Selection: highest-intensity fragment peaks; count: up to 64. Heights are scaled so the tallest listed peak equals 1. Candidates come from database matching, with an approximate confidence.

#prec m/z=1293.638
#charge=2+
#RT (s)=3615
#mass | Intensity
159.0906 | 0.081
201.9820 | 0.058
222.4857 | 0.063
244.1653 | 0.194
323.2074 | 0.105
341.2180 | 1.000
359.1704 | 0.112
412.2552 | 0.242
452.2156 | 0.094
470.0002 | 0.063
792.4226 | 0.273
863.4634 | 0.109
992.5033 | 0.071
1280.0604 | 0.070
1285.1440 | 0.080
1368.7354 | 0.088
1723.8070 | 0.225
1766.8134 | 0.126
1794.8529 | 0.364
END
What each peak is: y2 +PK (244.1653), y3 +P (341.2180), y4 +A (412.2552), y8 (792.4226), y9 +A (863.4634), y10 +E (992.5033), b3 +TAW (359.1704), b16 (1723.8070), b17 +A (1794.8529), y3-H2O (323.2074), int. PPGEA (452.2156), Imm-W (159.0906)
Rank 1: TAWLQGGVAC[+57.0215]RPAPEEAPPGEAPPK - 0.90
Theoretical neutral mass: 2585.2697 Da
Backbone bonds with an ion: 7 of 24
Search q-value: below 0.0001
Protein: Rod outer segment membrane protein 1 (ROM1, Q03395)
Observed mass: 2585.261 Da

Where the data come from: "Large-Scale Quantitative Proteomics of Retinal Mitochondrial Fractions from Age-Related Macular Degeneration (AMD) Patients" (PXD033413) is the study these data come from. The biological material was derived from Homo sapiens. Sample details: material: retinal pigment epithelium, organelle-enriched fraction; clinical group: early AMD (Minnesota Grading System stage 2). Proteolysis: trypsin. Instrument for these spectra: Orbitrap Fusion Lumos.